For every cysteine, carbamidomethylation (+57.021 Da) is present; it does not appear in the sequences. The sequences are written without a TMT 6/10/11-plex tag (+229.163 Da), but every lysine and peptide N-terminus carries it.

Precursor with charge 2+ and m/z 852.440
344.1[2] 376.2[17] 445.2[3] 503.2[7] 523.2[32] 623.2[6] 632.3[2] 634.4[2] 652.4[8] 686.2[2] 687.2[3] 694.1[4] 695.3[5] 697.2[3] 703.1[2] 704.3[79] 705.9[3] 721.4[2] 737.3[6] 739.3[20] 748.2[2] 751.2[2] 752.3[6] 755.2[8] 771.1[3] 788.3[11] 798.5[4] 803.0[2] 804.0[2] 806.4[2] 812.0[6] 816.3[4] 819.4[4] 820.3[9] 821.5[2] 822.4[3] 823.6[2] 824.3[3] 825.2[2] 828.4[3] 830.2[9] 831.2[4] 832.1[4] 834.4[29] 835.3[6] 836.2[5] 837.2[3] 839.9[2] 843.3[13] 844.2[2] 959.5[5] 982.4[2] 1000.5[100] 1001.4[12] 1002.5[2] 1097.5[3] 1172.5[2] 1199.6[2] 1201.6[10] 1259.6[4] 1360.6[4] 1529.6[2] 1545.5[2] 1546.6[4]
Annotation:
y4	503.2
y5 +E	632.3
y7 +AL	816.3
y9 +PS	1000.5
y11 +GD	1172.5
y12 +S	1259.6
y13 +T	1360.6
b1 +N	344.1
b2 +T	445.2
b5 +SGD	704.3
b8 +PSA	959.5
b10 +LE	1201.6
b13 +SQI	1529.6
y7-H2O	798.5
y9-H2O	982.4
y10-H2O	1097.5
b5-NH3	687.2
precursor-H2O++	843.3
y9 isotope	1001.4
Peptide call: NTSGDPSALESQIR (prob. 0.99)
Elemental formula: C67[13C]4H119N20[15N]O27
Intensity explained: 50%
Measured neutral mass: 1702.865 Da

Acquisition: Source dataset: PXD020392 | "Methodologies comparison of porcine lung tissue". The sample derives from Sus scrofa domesticus. Conditions of this sample: material: lung tissue; tmt mix: control and hydrogen sulfide inhalation lung samples; fraction: fraction 4. Peptides were produced with trypsin as the protease. How were the spectra acquired? On Orbitrap Fusion Lumos, using CID. MS2 resolution: low (0.5 m/z tolerance).